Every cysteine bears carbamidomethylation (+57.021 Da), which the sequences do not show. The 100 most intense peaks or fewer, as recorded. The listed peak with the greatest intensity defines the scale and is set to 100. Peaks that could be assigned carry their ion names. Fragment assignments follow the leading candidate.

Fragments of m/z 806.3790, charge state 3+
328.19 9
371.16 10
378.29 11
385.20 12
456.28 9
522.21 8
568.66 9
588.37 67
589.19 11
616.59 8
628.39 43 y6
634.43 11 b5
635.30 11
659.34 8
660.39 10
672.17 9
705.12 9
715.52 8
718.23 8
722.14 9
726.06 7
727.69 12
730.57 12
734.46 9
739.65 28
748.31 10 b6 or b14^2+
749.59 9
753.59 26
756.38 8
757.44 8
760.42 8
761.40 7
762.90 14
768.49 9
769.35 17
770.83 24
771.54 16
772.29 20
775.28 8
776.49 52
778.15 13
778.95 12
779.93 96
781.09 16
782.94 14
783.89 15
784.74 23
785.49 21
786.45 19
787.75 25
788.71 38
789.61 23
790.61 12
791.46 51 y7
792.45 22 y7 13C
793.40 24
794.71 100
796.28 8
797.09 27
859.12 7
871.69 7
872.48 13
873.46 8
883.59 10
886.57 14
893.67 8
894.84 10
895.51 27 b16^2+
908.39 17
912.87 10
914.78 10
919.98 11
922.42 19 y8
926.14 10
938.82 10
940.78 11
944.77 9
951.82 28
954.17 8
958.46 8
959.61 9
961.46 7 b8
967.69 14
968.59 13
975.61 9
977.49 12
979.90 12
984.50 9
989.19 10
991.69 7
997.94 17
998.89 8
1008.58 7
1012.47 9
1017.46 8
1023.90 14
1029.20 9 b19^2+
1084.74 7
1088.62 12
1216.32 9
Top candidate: K[Carbamyl]DLYANNVMSGGTTMYPGIADR
Confidence: outside chance, 25%
Could also be: [Carbamyl]-KDLYANNVMSGGTTMYPGIADR (outside chance, 10%)
Same sequence; the site is what is uncertain.
Neutral mass: 2416.115 Da

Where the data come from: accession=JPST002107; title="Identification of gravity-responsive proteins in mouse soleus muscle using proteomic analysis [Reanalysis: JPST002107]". The sample was sourced from Mus musculus. The sample: strain: C57BL/6J; material: soleus muscle; treatment: hypergravity. Protease: trypsin. Recorded on LTQ Orbitrap Elite. Fragment m/z values are accurate only to about 0.5.